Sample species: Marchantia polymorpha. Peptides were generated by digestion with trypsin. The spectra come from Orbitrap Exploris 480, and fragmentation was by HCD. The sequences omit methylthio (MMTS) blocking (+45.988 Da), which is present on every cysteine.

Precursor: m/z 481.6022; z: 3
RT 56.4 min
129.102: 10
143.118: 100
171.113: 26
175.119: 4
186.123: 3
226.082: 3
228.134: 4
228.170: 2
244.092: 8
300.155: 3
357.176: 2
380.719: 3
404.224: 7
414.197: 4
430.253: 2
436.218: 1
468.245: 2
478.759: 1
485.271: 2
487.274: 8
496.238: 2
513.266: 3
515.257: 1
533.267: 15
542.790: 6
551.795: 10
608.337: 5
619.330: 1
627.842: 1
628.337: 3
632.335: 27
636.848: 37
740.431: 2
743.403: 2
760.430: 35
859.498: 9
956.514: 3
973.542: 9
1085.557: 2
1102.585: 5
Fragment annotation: y_1 +R 175.119; y_3 +TQ 404.224; y_4 +E 533.267; y_5 +V 632.335; y_6 +K 760.430; y_6++ 380.719; y_7 +V 859.498; y_7++ 430.253; y_8 +N 973.542; y_8++ 487.274; y_9 +E 1102.585; y_9++ 551.795; y_10++ +L 608.337; y_11++ +G 636.848; b_2 +GL 171.113; b_3 +G 228.134; y_4-H2O 515.257; y_6-NH3 743.403; y_8-NH3 956.514; y_8-NH3++ 478.759; y_9-NH3 1085.557; y_9-H2O++ 542.790; y_11-H2O++ 627.842; y_11-NH3++ 628.337; a_2 143.118; internal EN-H2O 226.082; internal VK 228.170; internal EN 244.092; internal GLE 300.155; internal LEN 357.176; internal GLEN 414.197
Possible peptides:
#1 GLGLENVKVETQR 99%
PTMs: none
Elemental formula: C61H107N19O21
Calculated mass: 1441.7889 Da
Mass error: -2.9 ppm
Matched intensity: 93%
Protein: Dihydrolipoyl dehydrogenase (AXG93_369s1030, A0A176VSI1)
Location: 374-386
Protein's organism: Marchantia polymorpha
Measured neutral mass: 1441.785 Da
Order not shown by the fragments: G1-L2, T11-Q12